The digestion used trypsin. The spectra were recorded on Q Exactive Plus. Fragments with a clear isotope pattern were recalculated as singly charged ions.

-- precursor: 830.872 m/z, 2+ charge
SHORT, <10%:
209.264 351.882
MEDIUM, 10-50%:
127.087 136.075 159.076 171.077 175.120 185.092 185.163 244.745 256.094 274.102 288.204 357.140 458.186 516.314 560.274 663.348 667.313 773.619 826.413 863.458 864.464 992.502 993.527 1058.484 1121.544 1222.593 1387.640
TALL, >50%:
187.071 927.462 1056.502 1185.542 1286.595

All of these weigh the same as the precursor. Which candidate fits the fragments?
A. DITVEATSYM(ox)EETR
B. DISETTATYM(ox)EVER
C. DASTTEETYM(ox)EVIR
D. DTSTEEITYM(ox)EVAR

The answer is C. b and y ions with a match: 1 for A, 1 for B, 12 for C and 1 for D.

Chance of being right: 99%
Peak annotations:
136.08: imm. Y
159.08: a2
175.12: y1
187.07: b2
256.09: b3-H2O
274.10: b3
288.20: y2
357.14: b4-H2O
458.19: b5-H2O
516.31: y4
663.35: y5
826.41: y6
863.46: y7-CH4SO
927.46: y7
992.50: y8-CH4SO
1056.50: y8
1121.54: y9-CH4SO
1185.54: y9
1222.59: y10-CH4SO
1286.60: y10
1387.64: y11